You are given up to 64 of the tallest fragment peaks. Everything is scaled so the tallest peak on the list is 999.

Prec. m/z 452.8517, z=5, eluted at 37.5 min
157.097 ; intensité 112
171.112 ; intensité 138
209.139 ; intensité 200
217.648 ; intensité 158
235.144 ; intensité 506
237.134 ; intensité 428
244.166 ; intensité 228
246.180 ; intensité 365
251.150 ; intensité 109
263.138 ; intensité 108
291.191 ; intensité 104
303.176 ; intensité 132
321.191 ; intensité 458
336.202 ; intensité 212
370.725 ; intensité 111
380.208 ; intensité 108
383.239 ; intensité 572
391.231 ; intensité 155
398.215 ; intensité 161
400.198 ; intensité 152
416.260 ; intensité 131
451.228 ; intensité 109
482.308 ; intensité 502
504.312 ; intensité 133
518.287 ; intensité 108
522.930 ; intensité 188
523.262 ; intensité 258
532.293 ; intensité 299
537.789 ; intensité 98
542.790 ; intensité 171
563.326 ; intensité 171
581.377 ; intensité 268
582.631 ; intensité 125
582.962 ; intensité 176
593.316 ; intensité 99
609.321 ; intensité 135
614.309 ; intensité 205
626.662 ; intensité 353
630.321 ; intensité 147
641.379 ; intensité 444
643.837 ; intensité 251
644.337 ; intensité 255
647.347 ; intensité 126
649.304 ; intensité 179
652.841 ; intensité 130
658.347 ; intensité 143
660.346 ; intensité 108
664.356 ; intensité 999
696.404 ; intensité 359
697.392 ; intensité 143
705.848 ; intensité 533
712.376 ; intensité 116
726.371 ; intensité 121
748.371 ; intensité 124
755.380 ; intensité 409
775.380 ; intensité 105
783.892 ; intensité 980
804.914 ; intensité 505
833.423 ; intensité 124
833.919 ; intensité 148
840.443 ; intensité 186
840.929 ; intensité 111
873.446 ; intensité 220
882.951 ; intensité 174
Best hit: IGVITNRERHPGSFDVVHVK, 90%
Modified residues: none
Formula: C100H162N32O28
Theoretical neutral mass: 2259.2236 Da
Precursor error: -0.7 ppm
Measured neutral mass: 2259.222 Da
Order taken from the database: I1-G2, I4-H10, P11-F14, V19-K20
Assigned peaks:
* 246.180 = y2
* 383.239 = y3
* 482.308 = y4
* 581.377 = y5
* 291.191 = y5(2+)
* 696.404 = y6
* 542.790 = y10(2+)
* 664.356 = y17(3+)
* 171.112 = b2
* 840.443 = b15(2+)
* 626.662 = b17(3+)
* 336.202 = internal VVH
* 451.228 = internal DVVH

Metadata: The biological material was derived from Mus musculus. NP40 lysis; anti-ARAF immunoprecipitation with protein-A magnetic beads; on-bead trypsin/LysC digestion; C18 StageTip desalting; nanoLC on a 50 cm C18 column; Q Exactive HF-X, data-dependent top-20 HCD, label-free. Sample conditions: strain: NRAS-mutated mouse melanoma cells; material: cultured melanoma cells; medium: HAM F-12 with 10% fetal bovine serum; extract: anti-ARAF immunoprecipitation, on-bead tryptic digest. The sample was digested using trypsin. Fragmentation was carried out by HCD, with Q Exactive HF-X as the instrument.